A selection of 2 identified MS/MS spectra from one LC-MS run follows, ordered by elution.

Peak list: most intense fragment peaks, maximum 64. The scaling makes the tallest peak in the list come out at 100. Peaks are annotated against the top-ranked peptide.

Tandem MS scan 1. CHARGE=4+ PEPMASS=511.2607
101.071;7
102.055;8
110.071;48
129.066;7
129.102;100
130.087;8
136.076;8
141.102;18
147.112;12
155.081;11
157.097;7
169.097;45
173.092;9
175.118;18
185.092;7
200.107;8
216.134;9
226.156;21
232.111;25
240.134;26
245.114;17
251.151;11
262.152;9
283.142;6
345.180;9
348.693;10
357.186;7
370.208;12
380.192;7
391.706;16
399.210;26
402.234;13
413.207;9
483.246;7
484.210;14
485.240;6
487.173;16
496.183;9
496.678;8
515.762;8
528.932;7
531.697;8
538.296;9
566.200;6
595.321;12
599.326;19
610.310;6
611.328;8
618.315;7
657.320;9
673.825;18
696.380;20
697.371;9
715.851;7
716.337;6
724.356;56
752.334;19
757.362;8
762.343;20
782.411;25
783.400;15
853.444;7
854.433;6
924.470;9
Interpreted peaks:
| m/z | ion |
|---|---|
| 175.118 | y1 |
| 262.152 | y2 |
| 399.210 | y3 |
| 200.107 | y3^2+ |
| 599.326 | y5 |
| 696.380 | y6 |
| 348.693 | y6^2+ |
| 618.315 | y11^2+ |
| 724.356 | y13^2+ |
| 483.246 | y13^3+ |
| 528.932 | y14^3+ |
| 216.134 | b2 |
| 345.180 | b3 |
| 173.092 | b3^2+ |
| 595.321 | b5 |
| 673.825 | b12^2+ |
| 715.851 | y13-17^2+ |
| 757.362 | b14-17^2+ |
| 380.192 | internal ELH |
| 102.055 | Imm-E |
| 110.071 | Imm-H |
Matches:
#1 SKELHPDRDPGNPSLHSR, probability 0.99
Formula: C85H136N30O29

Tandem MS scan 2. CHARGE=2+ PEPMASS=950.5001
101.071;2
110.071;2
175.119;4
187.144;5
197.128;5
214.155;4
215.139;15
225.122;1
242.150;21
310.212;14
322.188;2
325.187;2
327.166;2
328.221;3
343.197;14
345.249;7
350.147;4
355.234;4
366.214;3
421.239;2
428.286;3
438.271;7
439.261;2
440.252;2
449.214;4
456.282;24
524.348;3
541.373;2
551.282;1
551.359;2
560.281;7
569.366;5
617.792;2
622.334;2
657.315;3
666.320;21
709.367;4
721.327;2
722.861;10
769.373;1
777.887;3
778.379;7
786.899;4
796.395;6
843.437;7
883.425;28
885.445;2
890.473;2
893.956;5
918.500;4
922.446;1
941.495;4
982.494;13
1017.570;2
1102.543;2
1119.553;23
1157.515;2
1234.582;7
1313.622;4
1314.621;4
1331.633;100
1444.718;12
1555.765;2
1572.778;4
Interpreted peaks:
| m/z | ion |
|---|---|
| 175.119 | y1 |
| 322.188 | y2 |
| 622.334 | y5 |
| 709.367 | y6 |
| 796.395 | y7 |
| 883.425 | y8 |
| 982.494 | y9 |
| 1119.553 | y10 |
| 560.281 | y10^2+ |
| 1234.582 | y11 |
| 617.792 | y11^2+ |
| 1331.633 | y12 |
| 666.320 | y12^2+ |
| 1444.718 | y13 |
| 722.861 | y13^2+ |
| 1572.778 | y14 |
| 786.899 | y14^2+ |
| 843.437 | y15^2+ |
| 893.956 | y16^2+ |
| 215.139 | b2 |
| 328.221 | b3 |
| 456.282 | b4 |
| 569.366 | b5 |
| 918.500 | b8 |
| 1017.570 | b9 |
| 778.379 | y7-18 |
| 1313.622 | y12-18 |
| 657.315 | y12-18^2+ |
| 777.887 | y14-18^2+ |
| 885.445 | y16-17^2+ |
| 197.128 | b2-18 |
| 310.212 | b3-18 |
| 438.271 | b4-18 |
| 551.359 | b5-18 |
| 187.144 | a2 |
| 428.286 | a4 |
| 541.373 | a5 |
| 941.495 | parent-18^2+ |
| 214.155 | internal IQ-28 |
| 242.150 | internal IQ |
| 325.187 | internal TIQ-18 |
| 343.197 | internal TIQ |
| 350.147 | internal PDH |
| 355.234 | internal IQL |
| 449.214 | internal PDHV |
| 101.071 | Imm-Q |
| 110.071 | Imm-H |
| 1314.621 | y12-18 13C |
Matches:
#1 ITIQLPDHVSSSATQFR, probability 0.99
Formula: C83H134N24O27

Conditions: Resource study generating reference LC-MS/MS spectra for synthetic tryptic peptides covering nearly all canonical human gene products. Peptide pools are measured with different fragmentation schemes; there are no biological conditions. The sample: run type: standard. Precursors were fragmented using HCD. Origin: chemical peptide synthesis.